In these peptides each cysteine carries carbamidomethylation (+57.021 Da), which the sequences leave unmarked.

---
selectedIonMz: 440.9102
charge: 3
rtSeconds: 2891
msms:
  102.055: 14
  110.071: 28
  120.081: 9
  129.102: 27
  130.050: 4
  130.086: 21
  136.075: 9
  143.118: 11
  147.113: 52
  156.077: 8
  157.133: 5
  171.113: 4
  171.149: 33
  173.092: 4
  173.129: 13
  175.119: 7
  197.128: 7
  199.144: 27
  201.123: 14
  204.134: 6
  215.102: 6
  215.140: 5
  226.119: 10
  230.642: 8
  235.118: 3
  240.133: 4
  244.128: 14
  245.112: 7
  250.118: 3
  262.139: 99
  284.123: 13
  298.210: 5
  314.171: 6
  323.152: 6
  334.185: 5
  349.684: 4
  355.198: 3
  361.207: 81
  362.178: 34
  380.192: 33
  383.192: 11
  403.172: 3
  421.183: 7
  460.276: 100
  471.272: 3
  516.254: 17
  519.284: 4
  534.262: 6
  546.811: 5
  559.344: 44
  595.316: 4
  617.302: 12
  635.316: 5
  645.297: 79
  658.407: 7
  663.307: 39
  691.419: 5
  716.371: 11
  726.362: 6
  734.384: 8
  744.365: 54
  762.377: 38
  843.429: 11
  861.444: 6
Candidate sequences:
  EIHPGEVVVVDK 0.99
Mods: none
Precursor error: +0.2 ppm
Share of listed intensity explained: 84%
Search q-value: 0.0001
Neutral mass: 1319.709 Da
Residues whose order the peaks leave open: E1-H3, P4-G5
Peak labels: 102.055 is a1; 110.071 is H immonium; 129.102 is y1-H2O; 130.086 is y1-NH3; 147.113 is y1; 171.149 is VV-CO internal; 199.144 is VV internal; 215.102 is VD internal; 215.140 is a2; 230.642 is y4++; 235.118 is HP internal; 244.128 is y2-H2O; 245.112 is y2-NH3; 262.139 is y2; 284.123 is PGE internal; 298.210 is VVV internal; 314.171 is VVD internal; 323.152 is b6-H2O++; 361.207 is y3; 362.178 is b3-H2O; 380.192 is b3; 383.192 is PGEV internal; 421.183 is HPGE internal; 460.276 is y4; 471.272 is y9++; 516.254 is b5-H2O; 534.262 is b5; 559.344 is y5; 635.316 is a6; 645.297 is b6-H2O; 658.407 is y6; 663.307 is b6; 734.384 is a7; 744.365 is b7-H2O; 762.377 is b7; 843.429 is b8-H2O; 861.444 is b8

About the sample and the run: Material from Marchantia polymorpha was analysed. Experimental condition: run type: fraction series; material: thallus with rhizoids; pooled conditions: Tak-1, Tak-2, Mpfer-1, Mpmri-1; extract: strong cation exchange fractionation; fraction: SCX fraction 7. The protease here was trypsin. The mass spectrometer used was Q Exactive Plus, with HCD as the fragmentation method.